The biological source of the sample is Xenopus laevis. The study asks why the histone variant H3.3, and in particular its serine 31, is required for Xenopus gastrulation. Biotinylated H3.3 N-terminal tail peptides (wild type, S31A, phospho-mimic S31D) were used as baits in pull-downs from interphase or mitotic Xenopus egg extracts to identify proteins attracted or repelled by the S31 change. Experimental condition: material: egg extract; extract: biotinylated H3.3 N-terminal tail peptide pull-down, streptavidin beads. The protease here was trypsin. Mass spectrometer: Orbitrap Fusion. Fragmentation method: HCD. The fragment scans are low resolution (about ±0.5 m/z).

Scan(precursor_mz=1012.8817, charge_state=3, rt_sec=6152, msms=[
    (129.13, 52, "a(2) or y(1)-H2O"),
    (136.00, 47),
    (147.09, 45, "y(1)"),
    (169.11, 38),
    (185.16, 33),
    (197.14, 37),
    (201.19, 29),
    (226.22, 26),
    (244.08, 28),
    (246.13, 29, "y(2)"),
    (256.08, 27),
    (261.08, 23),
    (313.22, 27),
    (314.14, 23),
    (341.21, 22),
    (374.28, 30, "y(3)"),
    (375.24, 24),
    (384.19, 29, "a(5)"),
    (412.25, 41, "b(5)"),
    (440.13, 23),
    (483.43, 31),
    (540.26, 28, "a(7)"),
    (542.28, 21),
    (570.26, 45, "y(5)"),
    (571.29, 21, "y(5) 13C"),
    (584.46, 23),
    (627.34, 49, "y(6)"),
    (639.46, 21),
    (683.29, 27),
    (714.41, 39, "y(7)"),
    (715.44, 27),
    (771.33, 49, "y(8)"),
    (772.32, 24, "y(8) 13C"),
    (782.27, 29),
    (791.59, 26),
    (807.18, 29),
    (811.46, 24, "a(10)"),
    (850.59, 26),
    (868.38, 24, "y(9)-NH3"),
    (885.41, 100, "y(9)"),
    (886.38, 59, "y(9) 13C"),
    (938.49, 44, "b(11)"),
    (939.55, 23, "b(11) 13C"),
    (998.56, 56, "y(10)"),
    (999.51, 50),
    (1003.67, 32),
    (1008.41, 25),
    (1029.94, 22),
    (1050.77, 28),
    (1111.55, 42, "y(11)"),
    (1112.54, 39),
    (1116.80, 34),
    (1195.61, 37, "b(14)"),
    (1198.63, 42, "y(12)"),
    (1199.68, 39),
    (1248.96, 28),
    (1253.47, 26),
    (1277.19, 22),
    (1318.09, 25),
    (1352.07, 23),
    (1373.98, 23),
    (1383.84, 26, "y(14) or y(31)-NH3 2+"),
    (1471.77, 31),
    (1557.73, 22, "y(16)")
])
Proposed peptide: GVPASGVASIVSGLAGGVSSGQSLINGSGPVQVK
Confidence: 98%
Could also be: none found
Elemental formula: C130H222N38O45
Backbone bonds with an ion: 15 of 33
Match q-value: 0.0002
From protein: Dynactin subunit 1 (dctn1, Q6PCJ1)
Protein positions: 1009-1042
Neutral mass: 3035.623 Da